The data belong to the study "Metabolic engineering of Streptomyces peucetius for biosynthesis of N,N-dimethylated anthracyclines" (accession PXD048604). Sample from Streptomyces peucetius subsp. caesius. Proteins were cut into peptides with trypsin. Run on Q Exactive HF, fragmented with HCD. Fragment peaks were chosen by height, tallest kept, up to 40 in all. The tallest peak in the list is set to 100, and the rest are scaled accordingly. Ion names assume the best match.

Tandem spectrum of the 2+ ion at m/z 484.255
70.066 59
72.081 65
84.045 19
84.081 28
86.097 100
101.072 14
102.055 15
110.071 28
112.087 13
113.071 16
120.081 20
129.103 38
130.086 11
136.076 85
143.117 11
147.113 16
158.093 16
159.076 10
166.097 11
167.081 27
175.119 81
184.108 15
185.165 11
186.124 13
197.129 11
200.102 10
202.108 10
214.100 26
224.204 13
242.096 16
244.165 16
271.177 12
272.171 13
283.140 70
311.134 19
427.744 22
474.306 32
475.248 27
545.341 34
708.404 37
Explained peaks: 175.12 y1 +R | 474.31 y4 +SVI | 545.34 y5 +A | 708.40 y6 +Y | 158.09 y1-NH3 | 271.18 y2-NH3 | 242.10 b2-H2O | 101.07 a1 | 475.25 parent-H2O 2+ | 159.08 internal-AS | 72.08 imm. V | 84.05 imm. Q-NH3 | 86.10 imm. L/I | 112.09 imm. R-NH3 | 136.08 imm. Y
Candidate: QMYASVIR
Confidence: high
Elemental formula: C42H70N12O12S; Monoisotopic mass: 966.4957 Da; Share of listed intensity explained: 51%; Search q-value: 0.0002; Measured neutral mass: 966.495 Da; Order not fixed by the main ion series: Q1-M2, S5-I7